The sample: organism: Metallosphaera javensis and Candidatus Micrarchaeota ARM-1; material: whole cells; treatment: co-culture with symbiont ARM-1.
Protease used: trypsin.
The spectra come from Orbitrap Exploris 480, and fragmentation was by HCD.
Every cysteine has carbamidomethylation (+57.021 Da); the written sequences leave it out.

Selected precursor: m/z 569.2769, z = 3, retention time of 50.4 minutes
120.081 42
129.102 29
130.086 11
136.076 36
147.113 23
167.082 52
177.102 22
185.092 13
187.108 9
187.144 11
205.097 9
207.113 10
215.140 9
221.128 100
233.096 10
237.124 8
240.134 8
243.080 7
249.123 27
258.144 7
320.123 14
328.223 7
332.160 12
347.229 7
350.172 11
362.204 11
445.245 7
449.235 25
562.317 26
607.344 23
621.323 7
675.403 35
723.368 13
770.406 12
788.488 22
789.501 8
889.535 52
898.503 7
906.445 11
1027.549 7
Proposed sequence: EMGFN[Deamidated]VEKYPYSIK
Reliability: 95%
Modified residues: deamidation on N5
Mass error: +1.1 ppm
Order not shown by the fragments: E1-M2, G3-F4, N5-V6, P10-Y11, S12-I13
Identified fragments:
ion	m/z
y1	147.113
y3	347.229
y5	607.344
y6	770.406
y7	898.503
y8	1027.549
y10^2	621.323
y12^2	723.368
y1-H2O	129.102
y1-NH3	130.086
b2-H2O	243.080
a2	233.096
int. GFN[Deamidated]	320.123
imm. F	120.081
imm. Y	136.076